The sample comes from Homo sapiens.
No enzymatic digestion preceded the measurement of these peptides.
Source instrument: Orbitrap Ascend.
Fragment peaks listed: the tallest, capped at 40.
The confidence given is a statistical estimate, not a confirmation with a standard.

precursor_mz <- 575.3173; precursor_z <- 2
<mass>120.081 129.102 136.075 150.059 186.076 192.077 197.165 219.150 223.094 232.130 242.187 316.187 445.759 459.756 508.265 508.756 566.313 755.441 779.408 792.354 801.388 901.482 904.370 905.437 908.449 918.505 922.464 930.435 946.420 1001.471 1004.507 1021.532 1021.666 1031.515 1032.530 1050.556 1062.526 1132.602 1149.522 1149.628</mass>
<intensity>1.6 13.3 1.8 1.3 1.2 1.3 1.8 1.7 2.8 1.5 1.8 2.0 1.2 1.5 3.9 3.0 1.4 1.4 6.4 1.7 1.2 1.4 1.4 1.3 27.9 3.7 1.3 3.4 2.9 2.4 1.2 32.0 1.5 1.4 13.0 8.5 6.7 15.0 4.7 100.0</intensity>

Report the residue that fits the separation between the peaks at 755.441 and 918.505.
The step is 163.064; tyrosine (Y) has residue mass 163.063 and matches it.

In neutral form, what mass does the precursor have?
Mass (neutral) 1148.620 Da, computed as (m/z − 1.00728) × 2.

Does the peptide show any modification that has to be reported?
The answer is no.

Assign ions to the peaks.
232.130	y2
779.408	y6
908.449	y7
1021.532	y8
242.187	b2
755.441	b6
918.505	b7
459.756	b7++
1004.507	y8-NH3
901.482	b7-NH3
508.265	b8-NH3++
566.313	p-H2O++
1149.628	p
136.075	Y immonium

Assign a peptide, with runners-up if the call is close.
KLEERVYNV
Confidence: 99%
Close rivals: -

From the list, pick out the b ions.
b2, b6 and b7.